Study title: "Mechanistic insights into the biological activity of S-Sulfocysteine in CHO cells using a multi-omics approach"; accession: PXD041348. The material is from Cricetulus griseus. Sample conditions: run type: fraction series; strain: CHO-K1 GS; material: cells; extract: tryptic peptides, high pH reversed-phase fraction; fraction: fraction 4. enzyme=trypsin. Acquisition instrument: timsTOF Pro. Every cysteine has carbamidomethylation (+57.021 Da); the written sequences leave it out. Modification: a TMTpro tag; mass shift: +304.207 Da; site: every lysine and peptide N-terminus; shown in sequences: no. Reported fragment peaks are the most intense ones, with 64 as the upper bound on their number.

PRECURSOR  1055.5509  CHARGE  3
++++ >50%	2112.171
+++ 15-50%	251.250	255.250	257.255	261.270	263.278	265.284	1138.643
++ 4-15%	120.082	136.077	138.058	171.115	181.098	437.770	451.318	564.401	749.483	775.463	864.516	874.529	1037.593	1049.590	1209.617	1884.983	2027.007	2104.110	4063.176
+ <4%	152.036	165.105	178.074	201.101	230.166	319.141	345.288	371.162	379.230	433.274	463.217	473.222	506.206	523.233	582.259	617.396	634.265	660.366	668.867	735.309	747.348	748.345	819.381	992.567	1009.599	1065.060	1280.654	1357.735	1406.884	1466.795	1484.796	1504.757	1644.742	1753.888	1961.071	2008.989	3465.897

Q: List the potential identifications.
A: {"QALSAVYTPTFCQLACGQDGQLK": "secure"}

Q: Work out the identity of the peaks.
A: [(451.318, "y1"), (564.401, "y2"), (749.483, "y4"), (864.516, "y5"), (992.567, "y6"), (1049.590, "y7"), (1209.617, "y8"), (1280.654, "y9"), (2027.007, "y15"), (433.274, "b1"), (617.396, "b3"), (775.463, "b5"), (874.529, "b6"), (1037.593, "b7"), (1138.643, "b8"), (1884.983, "b14"), (1504.757, "y11-NH3"), (2008.989, "y15-H2O"), (1466.795, "b11-NH3"), (1753.888, "b13-H2O"), (1009.599, "a7"), (463.217, "int. YTPT"), (506.206, "int. PTFC"), (634.265, "int. PTFCQ"), (747.348, "int. PTFCQL"), (120.082, "imm(F)"), (136.077, "imm(Y)")]